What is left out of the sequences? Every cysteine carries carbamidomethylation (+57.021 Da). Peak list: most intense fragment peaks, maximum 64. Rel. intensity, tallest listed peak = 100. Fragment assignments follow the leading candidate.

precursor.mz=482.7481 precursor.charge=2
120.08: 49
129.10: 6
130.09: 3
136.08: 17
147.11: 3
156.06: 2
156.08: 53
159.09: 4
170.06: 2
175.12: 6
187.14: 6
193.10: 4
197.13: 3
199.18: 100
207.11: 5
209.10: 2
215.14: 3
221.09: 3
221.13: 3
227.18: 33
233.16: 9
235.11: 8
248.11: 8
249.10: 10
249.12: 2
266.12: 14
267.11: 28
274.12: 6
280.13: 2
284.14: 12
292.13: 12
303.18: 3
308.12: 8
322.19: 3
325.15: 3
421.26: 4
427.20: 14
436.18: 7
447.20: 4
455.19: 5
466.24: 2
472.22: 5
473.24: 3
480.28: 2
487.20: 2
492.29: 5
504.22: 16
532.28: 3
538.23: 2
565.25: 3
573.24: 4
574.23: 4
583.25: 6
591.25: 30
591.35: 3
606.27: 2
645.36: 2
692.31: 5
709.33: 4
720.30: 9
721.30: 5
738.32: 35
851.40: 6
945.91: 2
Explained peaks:
120.08,imm. F
136.08,imm. Y
156.08,y1
193.10,internal GY-CO
199.18,a2
207.11,internal FS-CO
221.09,internal GY
227.18,b2
235.11,internal FS
266.12,y2-H2O
267.11,y2-NH3
284.14,y2
292.13,internal YQ
308.12,internal SGY
436.18,internal SGYQ
447.20,y3
455.19,internal FSGY
487.20,y4-NH3
504.22,y4
573.24,y5-H2O
574.23,y5-NH3
591.25,y5
720.30,y6-H2O
721.30,y6-NH3
738.32,y6
851.40,y7
Proposed sequence: LLFSGYQH
How sure: confident, 99%
Explained intensity: 75% | Cleavages seen: 7 of 7 | Protein: Ceroid-lipofuscinosis neuronal protein 6 (CLN6, Q9NWW5) | Residues: 137-144 | Observed mass: 963.482 Da | Specificity: one end was not made by the enzyme | Residues the ladder does not order: none

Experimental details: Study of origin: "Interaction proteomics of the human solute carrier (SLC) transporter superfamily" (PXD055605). The biological material was derived from Homo sapiens. Recorded for this sample: strain: HEK 293 Jump In T-REx; material: cells; genotype: overexpression of strep-HA-tagged SLC15A3; treatment: doxycycline induction; dose: 1 µg/mL doxycycline; time: 24 h induction; medium: high-glucose DMEM with 10% FBS; extract: StrepTactin affinity purification. Protease: trypsin. Data were collected with HCD fragmentation on Q Exactive.